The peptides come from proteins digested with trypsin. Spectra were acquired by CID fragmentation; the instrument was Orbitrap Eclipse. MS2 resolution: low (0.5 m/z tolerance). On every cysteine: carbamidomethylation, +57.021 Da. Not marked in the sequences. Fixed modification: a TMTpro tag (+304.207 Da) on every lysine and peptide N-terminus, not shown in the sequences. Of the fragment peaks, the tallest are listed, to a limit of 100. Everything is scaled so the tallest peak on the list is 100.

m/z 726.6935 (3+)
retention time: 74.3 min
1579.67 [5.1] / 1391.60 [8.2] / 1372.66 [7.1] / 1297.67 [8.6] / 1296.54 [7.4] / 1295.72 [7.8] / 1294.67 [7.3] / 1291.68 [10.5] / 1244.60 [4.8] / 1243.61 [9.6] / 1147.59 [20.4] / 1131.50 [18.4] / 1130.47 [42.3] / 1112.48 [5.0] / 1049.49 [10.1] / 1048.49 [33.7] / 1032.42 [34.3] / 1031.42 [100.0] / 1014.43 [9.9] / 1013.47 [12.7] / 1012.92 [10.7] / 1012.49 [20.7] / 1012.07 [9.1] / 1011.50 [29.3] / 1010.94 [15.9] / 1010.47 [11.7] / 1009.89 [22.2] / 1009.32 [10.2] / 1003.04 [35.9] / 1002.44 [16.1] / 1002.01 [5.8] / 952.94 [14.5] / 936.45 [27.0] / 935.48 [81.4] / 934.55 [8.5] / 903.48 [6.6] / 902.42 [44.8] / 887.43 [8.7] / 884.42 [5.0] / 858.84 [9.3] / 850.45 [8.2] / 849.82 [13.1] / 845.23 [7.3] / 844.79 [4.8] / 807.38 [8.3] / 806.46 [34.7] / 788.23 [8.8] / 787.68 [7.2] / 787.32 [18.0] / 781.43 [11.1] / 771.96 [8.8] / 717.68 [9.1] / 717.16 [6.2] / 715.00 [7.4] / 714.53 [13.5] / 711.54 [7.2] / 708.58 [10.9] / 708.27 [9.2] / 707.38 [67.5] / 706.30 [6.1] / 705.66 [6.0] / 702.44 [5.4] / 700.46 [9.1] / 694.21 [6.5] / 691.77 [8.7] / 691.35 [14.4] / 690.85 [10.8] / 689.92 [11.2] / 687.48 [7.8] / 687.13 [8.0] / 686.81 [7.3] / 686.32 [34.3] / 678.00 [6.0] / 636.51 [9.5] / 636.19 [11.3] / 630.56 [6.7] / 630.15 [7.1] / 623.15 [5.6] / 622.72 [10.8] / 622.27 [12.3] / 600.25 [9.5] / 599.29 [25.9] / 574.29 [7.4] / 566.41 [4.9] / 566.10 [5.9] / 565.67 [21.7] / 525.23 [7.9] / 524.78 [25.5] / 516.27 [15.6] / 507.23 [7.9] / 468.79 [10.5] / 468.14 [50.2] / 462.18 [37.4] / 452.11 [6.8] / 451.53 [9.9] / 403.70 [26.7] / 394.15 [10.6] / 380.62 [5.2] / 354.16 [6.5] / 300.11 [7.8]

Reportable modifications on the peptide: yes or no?
Negative.

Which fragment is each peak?
y5^2: 300.11
y7^2: 394.15
y4: 462.18
y9-H2O^2: 507.23
y9^2: 516.27
b8^2: 574.29
y5: 599.29
y5 M+1: 600.25
y11^2: 622.27
b3: 636.19
y12-H2O^2: 678.00
y6: 686.32
y12^2: 686.81
b4: 707.38
b4 M+1: 708.27
y14^2: 771.96
b12-H2O^2: 781.43
y7: 787.32
b5: 806.46
b5 M+1: 807.38
b13^2: 858.84
y8-H2O: 884.42
b14^2: 887.43
y8: 902.42
y8 M+1: 903.48
b6: 935.48
b6 M+1: 936.45
b15^2: 952.94
b16^2: 1002.44
y9: 1031.42
y9 M+1: 1032.42
b7: 1048.49
b7 M+1: 1049.49
y10-H2O: 1112.48
y10: 1130.47
y10 M+1: 1131.50
b8: 1147.59
y11: 1243.61
y11 M+1: 1244.60
y12: 1372.66
b10: 1391.60
b12: 1579.67

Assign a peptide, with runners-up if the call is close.
DTDAVELVEDTSHGMVR
Probability correct: 0.99
Other contenders: nothing close

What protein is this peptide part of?
peptide-methionine (R)-S-oxide reductase (KY5_6259, A0A291QIC4), residues 76 to 92.

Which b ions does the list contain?
b3, b4, b5, b6, b7, b8, b10, b12, b13, b14, b15 and b16.

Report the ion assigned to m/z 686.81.
m/z 686.81 represents y12^2, namely the last 12 residues (ELVEDTSHGMVR), charge 2+.

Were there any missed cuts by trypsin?
Zero missed sites.